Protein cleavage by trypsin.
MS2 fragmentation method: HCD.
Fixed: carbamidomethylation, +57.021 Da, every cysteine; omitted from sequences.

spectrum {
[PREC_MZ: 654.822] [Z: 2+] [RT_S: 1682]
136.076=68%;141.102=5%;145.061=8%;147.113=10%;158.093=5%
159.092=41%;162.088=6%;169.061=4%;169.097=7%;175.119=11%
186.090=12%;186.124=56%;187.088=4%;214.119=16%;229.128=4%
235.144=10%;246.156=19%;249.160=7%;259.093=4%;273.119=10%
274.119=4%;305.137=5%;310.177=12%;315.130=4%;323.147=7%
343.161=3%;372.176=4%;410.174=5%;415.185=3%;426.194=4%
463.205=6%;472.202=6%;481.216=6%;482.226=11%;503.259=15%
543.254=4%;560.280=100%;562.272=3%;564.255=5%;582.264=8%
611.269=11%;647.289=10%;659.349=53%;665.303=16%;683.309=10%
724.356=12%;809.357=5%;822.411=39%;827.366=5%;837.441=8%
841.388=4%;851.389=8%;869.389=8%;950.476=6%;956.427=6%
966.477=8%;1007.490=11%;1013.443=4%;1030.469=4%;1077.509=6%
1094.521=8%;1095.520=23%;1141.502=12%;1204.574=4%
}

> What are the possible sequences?
NVEEIIEGDYK
Confidence: 99%
Other candidates: nothing close

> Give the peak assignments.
{"imm Y": 136.076, "a2": 186.124, "y9": 1095.520, "b2": 214.119, "y6": 724.356, "y2": 310.177, "y5": 611.269, "y4": 482.226, "y1": 147.113, "y7": 837.441, "y8": 966.477, "y9-H2O": 1077.509, "b4": 472.202, "internal EEI": 372.176, "b3": 343.161, "internal IEGD": 415.185}
Apparently also in the isolation window: NAHSATTWSGQYVGGAEAR (3+, m/z 654.98): y1 175.119, y2 246.156, b3 323.147, b5 481.216, y5 503.259, y6 560.280, b6 582.264, y7 659.349, b7 683.309, y8 822.411, b8 869.389, y9 950.476, b9 956.427, y10 1007.490, b10 1013.443, y11 1094.521, b11 1141.502